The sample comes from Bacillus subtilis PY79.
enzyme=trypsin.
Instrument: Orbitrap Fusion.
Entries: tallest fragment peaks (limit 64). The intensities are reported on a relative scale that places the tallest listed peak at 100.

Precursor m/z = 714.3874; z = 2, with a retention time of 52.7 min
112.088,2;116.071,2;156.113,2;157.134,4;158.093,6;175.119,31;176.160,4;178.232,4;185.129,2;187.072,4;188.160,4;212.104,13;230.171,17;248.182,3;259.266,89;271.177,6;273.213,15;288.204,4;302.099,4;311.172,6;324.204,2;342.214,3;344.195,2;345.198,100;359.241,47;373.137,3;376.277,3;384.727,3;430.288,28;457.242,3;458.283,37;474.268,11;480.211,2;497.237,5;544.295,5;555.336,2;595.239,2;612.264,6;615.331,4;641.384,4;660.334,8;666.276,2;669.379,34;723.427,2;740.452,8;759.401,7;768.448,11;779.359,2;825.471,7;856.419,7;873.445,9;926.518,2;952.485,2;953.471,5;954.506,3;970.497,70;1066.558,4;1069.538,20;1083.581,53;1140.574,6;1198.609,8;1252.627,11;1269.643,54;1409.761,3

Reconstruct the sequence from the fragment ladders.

Precursor: m/z 714.3874; charge: 2+; neutral mass: 1426.760 Da.

y series, C-terminal end first, starting from the mass of water plus a proton (19.018):
y1 175.119: +156.101 = R
y2 288.204: +113.085 = L/I
y3 359.241: +71.037 = A
y4 474.268: +115.027 = D
y(n) 660.334: +186.066 = a gap that may be W, or A + D, or E + G (this step gives no order)
y(n) 759.401: +99.067 = V
y(n) 873.445: +114.044 = N
y(n) 970.497: +97.052 = P
y(n) 1083.581: +113.084 = L/I
From the last y ion to the whole peptide (MH+): 344.19 = D with the terminal +229.16

b-ion ladder, read starting at the N-terminus, from a single proton (1.007):
b1 345.198: +344.191 = D with the terminal +229.16
b2 458.283: +113.085 = L/I
b3 555.336: +97.053 = P
b4 669.379: +114.043 = N
b5 768.448: +99.069 = V
b6 825.471: +57.023 = G
b7 954.506: +129.035 = E
b8 1069.538: +115.032 = D
b9 1140.574: +71.036 = A
Interval from the last b ion to the full peptide (MH+ less H2O): 269.18 = a gap that may be L/I + R (this step gives no order)

Match = [+229.1629]-DIPNVGEDALR, mass (calc.) = 1426.762 Da. Note that the steps do not separate L from I.

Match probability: 0.99
Identified fragments:
112.09 imm. R-NH3
157.13 int. AL-CO
158.09 y1-NH3
175.12 y1
185.13 int. AL
187.07 int. GE
212.10 int. PN
230.17 whole tag
271.18 y2-NH3
288.20 y2
302.10 int. GED
311.17 int. PNV
342.21 y3-NH3
345.20 b1
359.24 y3
373.14 int. GEDA
430.29 a2
457.24 y4-NH3
458.28 b2
474.27 y4
497.24 int. PNVGE
555.34 b3
612.26 int. PNVGED
641.38 a4
660.33 y6
669.38 b4
740.45 a5
759.40 y7
768.45 b5
825.47 b6
856.42 y8-NH3
873.45 y8
926.52 a7
952.49 y9-H2O
953.47 y9-NH3
954.51 b7
970.50 y9
1066.56 y10-NH3
1069.54 b8
1083.58 y10
1140.57 b9